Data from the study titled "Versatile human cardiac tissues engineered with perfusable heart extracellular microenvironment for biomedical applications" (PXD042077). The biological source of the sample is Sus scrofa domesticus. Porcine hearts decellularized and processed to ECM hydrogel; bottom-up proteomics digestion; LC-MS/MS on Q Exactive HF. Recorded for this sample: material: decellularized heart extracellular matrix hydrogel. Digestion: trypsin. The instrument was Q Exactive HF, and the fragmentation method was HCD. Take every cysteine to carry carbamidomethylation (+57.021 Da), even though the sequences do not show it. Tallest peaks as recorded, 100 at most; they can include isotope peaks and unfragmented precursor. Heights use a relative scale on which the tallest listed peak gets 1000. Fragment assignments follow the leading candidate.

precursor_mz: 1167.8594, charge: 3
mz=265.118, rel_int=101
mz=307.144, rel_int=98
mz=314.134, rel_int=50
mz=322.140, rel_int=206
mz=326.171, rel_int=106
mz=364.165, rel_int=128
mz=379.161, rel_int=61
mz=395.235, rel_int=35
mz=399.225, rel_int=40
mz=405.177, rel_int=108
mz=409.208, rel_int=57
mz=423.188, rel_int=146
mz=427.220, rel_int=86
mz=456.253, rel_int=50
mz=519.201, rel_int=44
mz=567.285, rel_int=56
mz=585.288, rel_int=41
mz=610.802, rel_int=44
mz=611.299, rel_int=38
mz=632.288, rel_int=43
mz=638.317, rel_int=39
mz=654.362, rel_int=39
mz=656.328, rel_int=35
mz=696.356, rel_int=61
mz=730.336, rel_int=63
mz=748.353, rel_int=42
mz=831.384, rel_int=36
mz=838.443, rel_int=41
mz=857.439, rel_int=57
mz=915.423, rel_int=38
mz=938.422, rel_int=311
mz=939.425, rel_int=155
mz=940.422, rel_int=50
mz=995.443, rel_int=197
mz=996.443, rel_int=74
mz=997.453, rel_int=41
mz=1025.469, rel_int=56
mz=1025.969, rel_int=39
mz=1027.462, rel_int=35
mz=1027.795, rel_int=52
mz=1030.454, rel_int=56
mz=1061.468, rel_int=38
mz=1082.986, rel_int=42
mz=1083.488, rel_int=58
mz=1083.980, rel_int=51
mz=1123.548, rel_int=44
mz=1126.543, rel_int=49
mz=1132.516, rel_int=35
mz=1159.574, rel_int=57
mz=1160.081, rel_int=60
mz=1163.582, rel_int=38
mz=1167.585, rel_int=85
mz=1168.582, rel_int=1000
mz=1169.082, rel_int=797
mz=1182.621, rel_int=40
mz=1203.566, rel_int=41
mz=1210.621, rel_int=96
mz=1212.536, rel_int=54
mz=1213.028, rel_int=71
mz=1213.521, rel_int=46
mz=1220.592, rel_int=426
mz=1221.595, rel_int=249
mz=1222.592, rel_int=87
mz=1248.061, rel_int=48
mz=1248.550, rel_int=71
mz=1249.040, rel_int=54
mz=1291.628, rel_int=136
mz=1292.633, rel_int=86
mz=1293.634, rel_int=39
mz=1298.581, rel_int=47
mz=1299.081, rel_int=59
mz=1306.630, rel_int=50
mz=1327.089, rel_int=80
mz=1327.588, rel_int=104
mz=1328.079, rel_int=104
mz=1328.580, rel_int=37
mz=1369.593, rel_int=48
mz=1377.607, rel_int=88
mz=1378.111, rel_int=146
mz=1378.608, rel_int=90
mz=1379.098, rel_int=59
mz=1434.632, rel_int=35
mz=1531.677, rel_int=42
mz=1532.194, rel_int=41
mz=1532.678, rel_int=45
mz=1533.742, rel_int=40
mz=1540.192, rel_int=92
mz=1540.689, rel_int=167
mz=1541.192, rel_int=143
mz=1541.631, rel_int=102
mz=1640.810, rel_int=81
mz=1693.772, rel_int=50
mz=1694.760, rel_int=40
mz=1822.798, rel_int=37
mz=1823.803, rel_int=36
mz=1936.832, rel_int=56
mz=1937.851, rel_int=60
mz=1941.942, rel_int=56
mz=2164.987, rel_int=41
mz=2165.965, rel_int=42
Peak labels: none
Interpretation: no reliable match